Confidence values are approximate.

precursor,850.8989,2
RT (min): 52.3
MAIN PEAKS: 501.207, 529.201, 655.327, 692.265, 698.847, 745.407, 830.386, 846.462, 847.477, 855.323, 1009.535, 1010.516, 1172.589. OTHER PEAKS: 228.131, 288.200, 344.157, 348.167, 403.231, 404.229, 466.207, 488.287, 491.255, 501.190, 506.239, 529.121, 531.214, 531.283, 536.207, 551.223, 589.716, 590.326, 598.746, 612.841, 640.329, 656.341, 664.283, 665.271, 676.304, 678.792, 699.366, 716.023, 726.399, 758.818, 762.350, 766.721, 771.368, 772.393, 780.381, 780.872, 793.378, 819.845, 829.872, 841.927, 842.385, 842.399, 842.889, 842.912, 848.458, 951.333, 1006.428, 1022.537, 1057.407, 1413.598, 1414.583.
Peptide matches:
#1 (+26.02)-DYSHYYTTIQDLR [low]
Measured neutral mass: 1699.783 Da
Peaks accounted for:
529.20,b4
655.33,y10++
698.85,y11++
1009.54,y8
846.46,y7
692.27,b5
745.41,y6
855.32,b6
1172.59,y9
501.21,a4
531.28,y4
288.20,y2
1057.41,b8
771.37,y12-H2O++
1413.60,b11
780.38,y12++
403.23,y3
842.39,precursor-NH3++
551.22,YSHY internal

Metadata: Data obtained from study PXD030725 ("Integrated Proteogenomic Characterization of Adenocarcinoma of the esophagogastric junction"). The sample was obtained from Homo sapiens. Recorded for this sample: material: esophagogastric junction tissue. The proteins had been digested by trypsin. Instrument | autoflex.